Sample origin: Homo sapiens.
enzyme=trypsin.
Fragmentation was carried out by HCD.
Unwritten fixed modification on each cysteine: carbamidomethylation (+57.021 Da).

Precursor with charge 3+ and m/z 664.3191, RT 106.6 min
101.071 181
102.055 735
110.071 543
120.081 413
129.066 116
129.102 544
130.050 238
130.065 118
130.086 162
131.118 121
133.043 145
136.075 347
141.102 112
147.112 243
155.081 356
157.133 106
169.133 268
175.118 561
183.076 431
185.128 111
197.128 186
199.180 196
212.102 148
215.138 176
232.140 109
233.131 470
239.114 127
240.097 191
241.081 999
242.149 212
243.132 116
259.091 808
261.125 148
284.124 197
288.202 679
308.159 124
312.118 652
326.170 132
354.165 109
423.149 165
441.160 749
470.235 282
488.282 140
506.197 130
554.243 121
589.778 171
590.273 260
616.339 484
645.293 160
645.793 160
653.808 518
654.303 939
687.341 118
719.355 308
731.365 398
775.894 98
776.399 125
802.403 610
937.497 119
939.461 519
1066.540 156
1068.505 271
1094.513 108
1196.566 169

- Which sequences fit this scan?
  [-17.0265]-QAEELIQQEHADQAEIR [high, 99%]

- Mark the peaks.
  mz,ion
241.081,int(EE-H2O)
654.303,y11-NH3++
259.091,int(EE)
441.160,b4
102.055,imm. E
288.202,y2
312.118,b3
802.403,y7
175.118,y1
110.071,imm. H
939.461,y8
653.808,y11-H2O++
616.339,y5
183.076,b2
731.365,y6
155.081,a2
719.355,y12++
470.235,y8++
1068.505,y9
590.273,y10-NH3++
242.149,int(IQ)
284.124,a3
101.071,imm. Q
215.138,int(EL-CO)
589.778,y10-H2O++
1196.566,y10
423.149,b4-H2O
488.282,y4
776.399,y13++ 13C
554.243,b5
243.132,int(EL)
775.894,y13++

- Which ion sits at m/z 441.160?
  The peak at m/z 441.160 is b4: the first 4 residues (QAEE), charge 1+.

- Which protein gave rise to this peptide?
  Interferon-induced protein with tetratricopeptide repeats 3 (IFIT3, O14879), residues 76 to 92.

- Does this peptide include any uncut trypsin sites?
  None present.

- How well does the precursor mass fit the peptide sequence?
  Since the calculated m/z is 664.3203, the error works out to -1.9 ppm.